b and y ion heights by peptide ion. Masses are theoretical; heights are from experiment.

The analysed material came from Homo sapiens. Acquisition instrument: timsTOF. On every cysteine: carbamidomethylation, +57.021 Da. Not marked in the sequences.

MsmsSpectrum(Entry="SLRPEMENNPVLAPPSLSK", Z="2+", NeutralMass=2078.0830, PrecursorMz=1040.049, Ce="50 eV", peakList={234.14: (1000, "y2+"), 357.22: (510, "b3+"), 628.37: (571, "y6+"), 699.40: (347, "y7+"), 812.49: (653, "y8+"), 1071.49: (571, "b9+"), 1380.69: (469, "b12+")})

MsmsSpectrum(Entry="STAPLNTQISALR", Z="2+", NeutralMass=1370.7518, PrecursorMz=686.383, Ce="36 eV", peakList={446.27: (813, "y4+"), 470.26: (255, "b5+"), 559.36: (838, "y5+"), 687.41: (87, "y6+"), 788.46: (366, "y7+"), 902.51: (1000, "y8+"), 926.49: (292, "b9+"), 1015.59: (199, "y9+"), 1112.64: (248, "y10+")})

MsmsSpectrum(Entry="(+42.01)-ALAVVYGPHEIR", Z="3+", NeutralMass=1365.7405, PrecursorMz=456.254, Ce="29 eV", peakList={436.22: (437, "y7++"), 535.29: (514, "y9++"), 540.28: (290, "b10++"), 570.81: (1000, "y10++"), 627.35: (465, "y11++"), 659.38: (415, "b6+"), 1069.58: (273, "y9+")})

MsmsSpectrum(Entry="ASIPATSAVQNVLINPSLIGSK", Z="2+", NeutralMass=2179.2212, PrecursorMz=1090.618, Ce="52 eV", peakList={291.17: (495, "y3+"), 369.21: (769, "b4+"), 404.25: (853, "y4+"), 440.25: (631, "b5+"), 541.30: (610, "b6+"), 604.37: (474, "y6+"), 628.33: (663, "b7+"), 699.37: (1000, "b8+"), 701.42: (631, "y7+"), 798.44: (211, "b9+"), 815.46: (495, "y8+"), 926.49: (274, "b10+"), 928.55: (95, "y9+"), 1041.63: (442, "y10+"), 1139.61: (947, "b12+"), 1252.69: (505, "b13+"), 1365.77: (537, "b14+")})

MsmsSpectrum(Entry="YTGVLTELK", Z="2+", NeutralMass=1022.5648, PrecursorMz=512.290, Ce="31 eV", peakList={389.24: (808, "y3+"), 421.21: (583, "b4+"), 490.29: (842, "y4+"), 603.37: (1000, "y5+"), 702.44: (892, "y6+"), 759.46: (958, "y7+"), 860.51: (775, "y8+"), 877.47: (692, "b8+")})

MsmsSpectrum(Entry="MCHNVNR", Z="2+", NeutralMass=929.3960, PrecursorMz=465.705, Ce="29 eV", peakList={289.16: (241, "y2+"), 292.08: (358, "b2+"), 388.23: (269, "y3+"), 429.14: (284, "b3+"), 502.27: (763, "y4+"), 543.18: (183, "b4+"), 639.33: (1000, "y5+"), 642.25: (272, "b5+"), 799.36: (506, "y6+")})

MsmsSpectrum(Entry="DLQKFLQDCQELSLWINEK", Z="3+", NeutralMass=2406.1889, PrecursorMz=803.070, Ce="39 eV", peakList={345.18: (532, "y5++"), 401.73: (487, "y6++"), 437.25: (462, "b7++"), 485.27: (374, "b4+"), 501.78: (1000, "y8++"), 566.31: (57, "y9++"), 632.34: (639, "b5+"), 689.36: (285, "y5+"), 703.32: (646, "b11++"), 802.45: (778, "y6+"), 803.38: (930, "b13++"), 859.92: (418, "b14++"), 873.48: (437, "b7+"), 1002.56: (329, "y8+"), 1131.60: (462, "y9+"), 1276.60: (380, "b10+")})